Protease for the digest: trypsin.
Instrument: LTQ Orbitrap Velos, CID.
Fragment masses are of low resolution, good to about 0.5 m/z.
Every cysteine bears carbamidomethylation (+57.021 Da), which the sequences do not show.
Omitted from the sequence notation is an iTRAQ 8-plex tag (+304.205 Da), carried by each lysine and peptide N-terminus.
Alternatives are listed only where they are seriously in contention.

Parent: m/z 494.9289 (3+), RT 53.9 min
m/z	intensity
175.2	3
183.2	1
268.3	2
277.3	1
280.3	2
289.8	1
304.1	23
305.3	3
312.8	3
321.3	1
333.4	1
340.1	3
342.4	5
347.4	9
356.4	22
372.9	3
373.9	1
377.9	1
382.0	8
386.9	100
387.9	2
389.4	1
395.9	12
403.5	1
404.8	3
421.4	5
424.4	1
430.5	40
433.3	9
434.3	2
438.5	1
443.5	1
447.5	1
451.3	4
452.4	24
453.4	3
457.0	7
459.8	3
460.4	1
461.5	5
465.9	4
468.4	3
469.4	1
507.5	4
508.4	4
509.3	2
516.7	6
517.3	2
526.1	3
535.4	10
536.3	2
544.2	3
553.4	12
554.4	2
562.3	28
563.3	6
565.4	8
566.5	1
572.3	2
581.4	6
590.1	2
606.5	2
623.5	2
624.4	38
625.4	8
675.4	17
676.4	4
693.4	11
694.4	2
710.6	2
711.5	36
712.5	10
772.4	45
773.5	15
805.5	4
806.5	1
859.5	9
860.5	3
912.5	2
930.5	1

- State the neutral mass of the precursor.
  Mass (neutral) 1481.765 Da, computed as (m/z − 1.00728) × 3.

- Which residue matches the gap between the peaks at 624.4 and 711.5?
  Measured gap 87.1 versus residue mass 87.0: a match to serine (S).

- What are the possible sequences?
  1. FTASPLEEER - 99%

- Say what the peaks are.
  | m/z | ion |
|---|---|
| 175.2 | y1 |
| 356.4 | b4^2 |
| 386.9 | y6^2 |
| 395.9 | b5-H2O^2 |
| 404.8 | b5^2 |
| 430.5 | y7^2 |
| 433.3 | y3 |
| 434.3 | y3 M+1 |
| 452.4 | b1 |
| 453.4 | b1 M+1 |
| 461.5 | b6^2 |
| 465.9 | y8^2 |
| 535.4 | b2-H2O |
| 536.3 | b2-H2O M+1 |
| 553.4 | b2 |
| 554.4 | b2 M+1 |
| 562.3 | y4 |
| 563.3 | y4 M+1 |
| 606.5 | b3-H2O |
| 624.4 | b3 |
| 625.4 | b3 M+1 |
| 675.4 | y5 |
| 676.4 | y5 M+1 |
| 693.4 | b4-H2O |
| 694.4 | b4-H2O M+1 |
| 711.5 | b4 |
| 712.5 | b4 M+1 |
| 772.4 | y6 |
| 773.5 | y6 M+1 |
| 859.5 | y7 |
| 860.5 | y7 M+1 |
| 912.5 | y8-H2O |
| 930.5 | y8 |

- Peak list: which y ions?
  y1, y3, y4, y5, y6, y7 and y8.

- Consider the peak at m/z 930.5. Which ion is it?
  m/z 930.5 = y8; the last 8 residues (ASPLEEER), charge 1+.